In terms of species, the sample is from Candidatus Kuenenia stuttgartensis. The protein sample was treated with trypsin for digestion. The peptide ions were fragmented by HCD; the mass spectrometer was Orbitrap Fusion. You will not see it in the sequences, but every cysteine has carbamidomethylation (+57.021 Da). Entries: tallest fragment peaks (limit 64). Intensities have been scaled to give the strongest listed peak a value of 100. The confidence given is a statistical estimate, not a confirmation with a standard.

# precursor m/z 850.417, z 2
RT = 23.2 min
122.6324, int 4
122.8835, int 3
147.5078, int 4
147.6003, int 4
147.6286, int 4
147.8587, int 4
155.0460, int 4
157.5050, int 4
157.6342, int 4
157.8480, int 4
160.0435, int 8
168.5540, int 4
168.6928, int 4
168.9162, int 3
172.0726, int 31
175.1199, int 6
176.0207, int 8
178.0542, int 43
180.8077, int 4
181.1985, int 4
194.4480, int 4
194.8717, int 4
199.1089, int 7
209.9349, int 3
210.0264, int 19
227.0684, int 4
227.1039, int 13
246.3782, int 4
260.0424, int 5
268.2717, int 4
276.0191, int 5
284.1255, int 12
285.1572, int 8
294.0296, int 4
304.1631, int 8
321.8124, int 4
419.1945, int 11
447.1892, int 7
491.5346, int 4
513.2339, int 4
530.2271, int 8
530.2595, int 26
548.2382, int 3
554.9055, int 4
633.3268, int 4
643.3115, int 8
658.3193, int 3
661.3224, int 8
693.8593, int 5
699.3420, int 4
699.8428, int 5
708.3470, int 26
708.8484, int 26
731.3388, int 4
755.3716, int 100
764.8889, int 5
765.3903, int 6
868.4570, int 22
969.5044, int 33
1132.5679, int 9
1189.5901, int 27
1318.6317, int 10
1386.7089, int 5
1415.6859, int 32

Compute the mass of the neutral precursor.
Multiplying (m/z − 1.00728) by 2 gives a neutral mass of 1698.819 Da.

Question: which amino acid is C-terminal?
Arginine, written R.

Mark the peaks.
155.0460 = b2-NH3+, 172.0726 = b2+, 175.1199 = y1+, 199.1089 = PE-CO internal, 227.1039 = PE internal, 284.1255 = PEG internal, 285.1572 = b3+, 304.1631 = y2+, 447.1892 = PEGY internal, 513.2339 = y4-NH3+, 530.2595 = y4+, 548.2382 = PEGYT internal, 658.3193 = y5+, 661.3224 = PEGYTL internal, 699.3420 = y12-H2O++, 699.8428 = y12-H2O++ 13C, 708.3470 = y12++, 708.8484 = y12++ 13C, 731.3388 = b7+, 755.3716 = y6+, 764.8889 = y13++, 765.3903 = y13++ 13C, 868.4570 = y7+, 969.5044 = y8+, 1132.5679 = y9+, 1189.5901 = y10+, 1318.6317 = y11+, 1415.6859 = y12+

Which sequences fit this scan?
1) GNLPEGYTLPQPEER, 99%